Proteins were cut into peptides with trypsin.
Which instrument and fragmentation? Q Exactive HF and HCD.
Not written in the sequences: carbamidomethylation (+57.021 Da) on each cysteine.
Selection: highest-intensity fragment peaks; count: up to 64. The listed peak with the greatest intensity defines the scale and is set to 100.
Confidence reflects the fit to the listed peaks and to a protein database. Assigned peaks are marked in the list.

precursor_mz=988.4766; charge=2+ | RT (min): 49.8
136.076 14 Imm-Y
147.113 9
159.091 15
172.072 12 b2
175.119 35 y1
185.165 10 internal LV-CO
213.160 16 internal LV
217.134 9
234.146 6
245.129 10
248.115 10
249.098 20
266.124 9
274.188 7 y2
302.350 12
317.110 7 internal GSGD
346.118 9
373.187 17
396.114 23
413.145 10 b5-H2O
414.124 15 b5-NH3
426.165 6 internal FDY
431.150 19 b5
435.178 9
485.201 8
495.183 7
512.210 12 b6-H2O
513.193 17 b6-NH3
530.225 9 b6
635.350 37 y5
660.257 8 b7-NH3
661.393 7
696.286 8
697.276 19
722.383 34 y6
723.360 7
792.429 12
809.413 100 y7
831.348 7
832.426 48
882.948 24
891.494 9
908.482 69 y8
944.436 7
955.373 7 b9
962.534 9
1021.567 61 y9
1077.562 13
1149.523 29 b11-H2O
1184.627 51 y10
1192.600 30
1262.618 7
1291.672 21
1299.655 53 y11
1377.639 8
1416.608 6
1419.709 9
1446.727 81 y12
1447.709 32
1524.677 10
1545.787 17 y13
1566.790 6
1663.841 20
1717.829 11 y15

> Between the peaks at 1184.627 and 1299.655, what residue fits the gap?
Observed 115.028, residue mass 115.027, matched to aspartate (D).

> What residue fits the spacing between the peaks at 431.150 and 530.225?
Here the gap is 99.075, a match for valine (V) with its residue mass of 99.068.

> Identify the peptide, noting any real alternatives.
NGSGDVFDYLVSSPTYVR [very strong]

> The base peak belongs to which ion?
The annotation at m/z 809.413 is y7, which stands for the last 7 residues (SSPTYVR), charge 1+.

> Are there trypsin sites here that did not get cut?
Count: 0.

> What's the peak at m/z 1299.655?
Ion: y11. m/z: 1299.655. Corresponds to the last 11 residues (DYLVSSPTYVR), charge 1+.

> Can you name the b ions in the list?
b2, b5, b6 and b9.